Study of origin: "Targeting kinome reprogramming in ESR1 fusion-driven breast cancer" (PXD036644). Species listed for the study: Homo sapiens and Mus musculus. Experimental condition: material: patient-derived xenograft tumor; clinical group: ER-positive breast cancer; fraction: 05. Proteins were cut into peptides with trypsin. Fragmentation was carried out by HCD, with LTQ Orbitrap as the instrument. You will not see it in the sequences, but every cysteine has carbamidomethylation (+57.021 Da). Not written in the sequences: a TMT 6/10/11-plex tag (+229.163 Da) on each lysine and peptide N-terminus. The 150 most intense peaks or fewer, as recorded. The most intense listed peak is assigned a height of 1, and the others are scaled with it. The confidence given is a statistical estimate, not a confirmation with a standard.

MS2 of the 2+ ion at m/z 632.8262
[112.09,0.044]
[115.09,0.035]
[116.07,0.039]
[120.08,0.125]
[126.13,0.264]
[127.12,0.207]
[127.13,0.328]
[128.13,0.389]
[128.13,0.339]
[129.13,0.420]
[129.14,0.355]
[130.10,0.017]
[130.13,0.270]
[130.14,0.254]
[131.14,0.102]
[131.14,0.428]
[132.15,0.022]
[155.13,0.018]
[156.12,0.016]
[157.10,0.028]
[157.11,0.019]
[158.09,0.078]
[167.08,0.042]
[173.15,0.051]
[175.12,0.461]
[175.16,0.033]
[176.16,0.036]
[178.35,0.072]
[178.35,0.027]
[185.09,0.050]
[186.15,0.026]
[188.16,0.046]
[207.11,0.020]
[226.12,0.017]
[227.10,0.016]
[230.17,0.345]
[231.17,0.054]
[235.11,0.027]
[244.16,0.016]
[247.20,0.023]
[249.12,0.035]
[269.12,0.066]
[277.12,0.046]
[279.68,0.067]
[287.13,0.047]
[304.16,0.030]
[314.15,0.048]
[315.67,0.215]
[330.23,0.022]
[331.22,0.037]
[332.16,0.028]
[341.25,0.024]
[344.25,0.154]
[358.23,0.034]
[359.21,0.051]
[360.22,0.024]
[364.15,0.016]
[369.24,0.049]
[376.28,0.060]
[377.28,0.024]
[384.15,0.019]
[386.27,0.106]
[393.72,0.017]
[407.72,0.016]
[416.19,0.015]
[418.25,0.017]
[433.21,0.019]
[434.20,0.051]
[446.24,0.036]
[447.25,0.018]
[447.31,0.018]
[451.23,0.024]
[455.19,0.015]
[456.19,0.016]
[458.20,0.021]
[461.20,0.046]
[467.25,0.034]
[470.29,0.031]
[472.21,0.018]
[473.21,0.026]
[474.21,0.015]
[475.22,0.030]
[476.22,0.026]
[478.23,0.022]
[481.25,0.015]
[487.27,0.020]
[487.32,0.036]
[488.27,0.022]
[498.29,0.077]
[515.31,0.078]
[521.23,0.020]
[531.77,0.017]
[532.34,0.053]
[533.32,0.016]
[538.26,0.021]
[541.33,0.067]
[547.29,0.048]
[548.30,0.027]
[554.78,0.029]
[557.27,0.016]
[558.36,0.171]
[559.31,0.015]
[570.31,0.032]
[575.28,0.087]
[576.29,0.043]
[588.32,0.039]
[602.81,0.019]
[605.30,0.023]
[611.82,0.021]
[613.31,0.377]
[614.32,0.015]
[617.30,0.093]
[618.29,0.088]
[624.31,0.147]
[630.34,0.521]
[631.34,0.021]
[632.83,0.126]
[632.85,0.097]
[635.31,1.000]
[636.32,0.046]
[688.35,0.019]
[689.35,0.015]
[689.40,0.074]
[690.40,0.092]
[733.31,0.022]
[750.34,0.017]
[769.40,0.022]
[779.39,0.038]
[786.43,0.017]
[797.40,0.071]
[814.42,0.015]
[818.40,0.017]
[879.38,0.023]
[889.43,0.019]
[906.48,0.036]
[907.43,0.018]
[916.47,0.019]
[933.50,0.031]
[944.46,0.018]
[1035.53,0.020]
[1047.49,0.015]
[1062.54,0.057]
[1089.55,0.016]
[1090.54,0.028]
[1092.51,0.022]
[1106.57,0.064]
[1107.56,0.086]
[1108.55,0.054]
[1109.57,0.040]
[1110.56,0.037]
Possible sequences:
1) REDPSFER - confident
Modifications: only the fixed ones; Formula: C51[13C]4H86N15[15N]O18; Error: -2.5 ppm; Backbone bonds with an ion: 7 of 7; Protein match: SAFB-like transcription modulator (SLTM, Q9NWH9); Organism: Homo sapiens; Neutral mass: 1263.638 Da; Stretches of unproven order: none
Ions assigned: 112.09 R-NH3 immonium; 120.08 F immonium; 126.13 reporter ion; 127.12 reporter ion; 127.13 reporter ion; 128.13 reporter ion; 128.13 reporter ion; 129.13 reporter ion; 129.14 reporter ion; 130.13 reporter ion; 130.14 reporter ion; 131.14 reporter ion; 131.14 reporter ion; 132.15 reporter ion isotope; 157.10 int. PS-CO; 157.11 y1-H2O; 158.09 y1-NH3; 167.08 int. PS-H2O; 175.12 y1; 185.09 int. PS; 207.11 int. SF-CO; 230.17 tag ion; 231.17 tag ion isotope; 235.11 int. SF; 249.12 int. FE-CO; 277.12 int. FE; 287.13 y2-NH3; 304.16 y2; 314.15 int. PSF-H2O; 332.16 int. PSF; 364.15 int. SFE; 386.27 b1; 407.72 b5(2+); 434.20 y3-NH3; 451.23 y3; 461.20 int. PSFE; 481.25 b6(2+); 487.32 a2; 498.29 b2-NH3; 515.31 b2; 521.23 y4-NH3; 538.26 y4; 613.31 b3-NH3; 614.32 b3-NH3 isotope; 617.30 y5-H2O; 618.29 y5-NH3; 624.31 precursor-NH3(2+); 630.34 b3; 631.34 b3 isotope; 632.83 precursor(2+); 635.31 y5; 636.32 y5 isotope; 733.31 y6-NH3; 750.34 y6; 786.43 a5; 797.40 b5-NH3; 814.42 b5; 879.38 y7; 944.46 b6-NH3; 1062.54 a7; 1090.54 b7